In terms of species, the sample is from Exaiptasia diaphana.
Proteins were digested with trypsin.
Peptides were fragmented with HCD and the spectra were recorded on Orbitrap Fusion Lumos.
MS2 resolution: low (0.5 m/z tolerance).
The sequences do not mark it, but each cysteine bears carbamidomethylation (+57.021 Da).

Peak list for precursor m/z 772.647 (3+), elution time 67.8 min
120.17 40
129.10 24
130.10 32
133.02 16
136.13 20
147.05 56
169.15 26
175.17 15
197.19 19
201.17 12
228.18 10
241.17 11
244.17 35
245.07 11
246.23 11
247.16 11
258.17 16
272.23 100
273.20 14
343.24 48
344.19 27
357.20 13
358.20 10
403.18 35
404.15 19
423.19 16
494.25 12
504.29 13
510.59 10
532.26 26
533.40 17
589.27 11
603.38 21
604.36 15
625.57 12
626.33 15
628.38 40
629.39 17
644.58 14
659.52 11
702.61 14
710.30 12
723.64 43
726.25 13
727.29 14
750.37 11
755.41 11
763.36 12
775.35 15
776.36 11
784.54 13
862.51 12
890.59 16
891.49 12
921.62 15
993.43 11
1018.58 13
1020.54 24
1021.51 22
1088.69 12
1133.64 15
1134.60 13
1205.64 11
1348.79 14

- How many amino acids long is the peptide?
  19 residues.

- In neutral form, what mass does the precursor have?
  From (m/z − 1.00728) × 3 we get 2314.919 Da.

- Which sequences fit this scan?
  {"[Gln->pyro-Glu]-QYQEACFDICQDFPSGDPR": "99%"}

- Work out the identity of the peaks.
  imm F	120.17
imm Y	136.13
y1	175.17
b2-17	258.17
y2	272.23
b3	403.18
a4	504.29
b4	532.26
b5	603.38
y6	628.38
y6+i	629.39
b6	763.36
y7	775.35
y8	890.59
y8+i	891.49
y9	1018.58